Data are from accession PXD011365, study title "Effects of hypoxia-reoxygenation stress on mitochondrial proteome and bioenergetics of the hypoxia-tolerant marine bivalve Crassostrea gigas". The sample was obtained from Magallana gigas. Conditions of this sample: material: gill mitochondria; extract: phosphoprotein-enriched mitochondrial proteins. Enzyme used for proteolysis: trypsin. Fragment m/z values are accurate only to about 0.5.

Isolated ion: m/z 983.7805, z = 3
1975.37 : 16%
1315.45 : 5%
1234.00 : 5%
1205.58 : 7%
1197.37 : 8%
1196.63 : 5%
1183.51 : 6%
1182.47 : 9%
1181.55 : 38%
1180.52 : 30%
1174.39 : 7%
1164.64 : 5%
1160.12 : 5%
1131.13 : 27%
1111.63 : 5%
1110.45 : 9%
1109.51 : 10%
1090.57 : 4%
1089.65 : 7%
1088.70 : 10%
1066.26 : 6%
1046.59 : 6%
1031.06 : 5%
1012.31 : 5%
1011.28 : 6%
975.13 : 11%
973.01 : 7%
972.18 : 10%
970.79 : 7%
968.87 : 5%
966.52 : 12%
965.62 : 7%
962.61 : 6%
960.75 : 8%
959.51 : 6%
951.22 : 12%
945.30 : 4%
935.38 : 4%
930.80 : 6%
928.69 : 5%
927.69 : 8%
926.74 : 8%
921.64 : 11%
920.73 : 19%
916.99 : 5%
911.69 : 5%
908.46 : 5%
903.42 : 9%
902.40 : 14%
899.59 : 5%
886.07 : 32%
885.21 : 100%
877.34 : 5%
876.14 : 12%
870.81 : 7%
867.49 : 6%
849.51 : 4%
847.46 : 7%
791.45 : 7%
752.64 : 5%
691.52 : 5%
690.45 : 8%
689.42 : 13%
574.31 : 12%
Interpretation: GFDPGQDTYQAPPADGSGVSVNVDPNSTR isolated at M+1
Match confidence: less likely, 35%
Runners-up: GFDPGQDTYQAPPADGSGVSVN[+0.9840]VDPNSTR - less likely, 25%; GFDPGQDTYQ[+0.9840]APPADGSGVSVNVDPNSTR - less likely, 15%; GFDPGQ[+0.9840]DTYQAPPADGSGVSVNVDPNSTR - less likely, 10%
Assigned peaks (first sequence):
574.31,y5
689.42,y6
690.45,y6 isotope
752.64,y15++
876.14,y18-H2O++
885.21,y18++
902.40,y8
903.42,y8 isotope
920.73,y19++
965.62,b20-H2O++
1066.26,y21++
1088.70,y10
1089.65,y10 isotope
1109.51,b10
1180.52,b11
1315.45,y26++